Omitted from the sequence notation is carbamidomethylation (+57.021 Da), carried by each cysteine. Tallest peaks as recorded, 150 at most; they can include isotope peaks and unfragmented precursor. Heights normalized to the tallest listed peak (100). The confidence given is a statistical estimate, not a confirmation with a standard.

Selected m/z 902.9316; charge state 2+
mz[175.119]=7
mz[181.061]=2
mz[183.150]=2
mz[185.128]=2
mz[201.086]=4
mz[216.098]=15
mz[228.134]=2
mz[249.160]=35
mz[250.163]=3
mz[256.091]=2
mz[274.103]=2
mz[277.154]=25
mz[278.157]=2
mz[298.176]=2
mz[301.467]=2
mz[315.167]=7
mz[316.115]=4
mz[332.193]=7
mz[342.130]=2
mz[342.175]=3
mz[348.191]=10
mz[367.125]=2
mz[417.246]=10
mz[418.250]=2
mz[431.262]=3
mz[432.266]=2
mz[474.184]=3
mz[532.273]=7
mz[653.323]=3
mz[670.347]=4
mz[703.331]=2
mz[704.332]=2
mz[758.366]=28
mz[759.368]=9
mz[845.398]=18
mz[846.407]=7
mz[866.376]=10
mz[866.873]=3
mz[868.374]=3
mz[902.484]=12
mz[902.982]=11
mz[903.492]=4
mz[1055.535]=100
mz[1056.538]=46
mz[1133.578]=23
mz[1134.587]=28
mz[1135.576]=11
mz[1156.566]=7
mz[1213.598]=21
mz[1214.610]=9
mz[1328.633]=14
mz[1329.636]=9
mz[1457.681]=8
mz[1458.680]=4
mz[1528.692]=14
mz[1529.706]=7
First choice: YLAEDGTPLSPEDIER
Match confidence: 99%
PTMs: none; Formula: C78H121N19O30; Monoisotopic mass: 1803.8527 Da; Explained intensity: 70%; Cleavages seen: 10 of 15; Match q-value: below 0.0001; From protein: Beta-ketoacyl-[acyl-carrier-protein] synthase FabY (fabY, Q9HU15); Location: 59-74; Protein's organism: Pseudomonas aeruginosa; Order not fixed by the main ion series: Y1-L2, G6-T7, P8-L9, P11-E12, I14-E15
What each peak is: 175.119: y1 +R; 417.246: y3 +IE; 532.273: y4 +D; 758.366: y6 +PE; 845.398: y7 +S; 1055.535: y9 +PL; 1213.598: y11 +GT; 1328.633: y12 +D; 1457.681: y13 +E; 1528.692: y14 +A; 277.154: b2 +YL; 348.191: b3 +A; 249.160: a2; 185.128: internal-LA; 201.086: internal-AE; 256.091: internal-DGT-H2O; 274.103: internal-DGT; 298.176: internal-PLS; 316.115: internal-AED; 342.130: internal-PED; 250.163: a2 13C; 278.157: b2 13C; 418.250: y3 13C; 759.368: y6 13C; 846.407: y7 13C; 1056.538: y9 13C; 1214.610: y11 13C; 1329.636: y12 13C; 1458.680: y13 13C; 1529.706: y14 13C
Likely interfering peptide: SQVQNIPYAELEVGQK (2+, m/z 901.97): 216.098: b2; 315.167: b3; 332.193: y3; 431.262: y4; 670.347: b6; 1133.578: y10

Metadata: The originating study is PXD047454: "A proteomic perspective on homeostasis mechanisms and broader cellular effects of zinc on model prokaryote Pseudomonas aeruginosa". Biological source: Pseudomonas aeruginosa PAO1. Cell pellets lysed in HEPES/SDS, benzonase, DTT/iodoacetamide, magnetic bead (SP3-like) clean-up, trypsin digestion; C18 nanoLC 240-min gradient on Q Exactive, DDA top10 and DIA 24 m/z windows. Sample details: material: cells; medium: M9 minimal medium; time: 16 h (mid-log phase). Digested with trypsin. MS instrument: Q Exactive.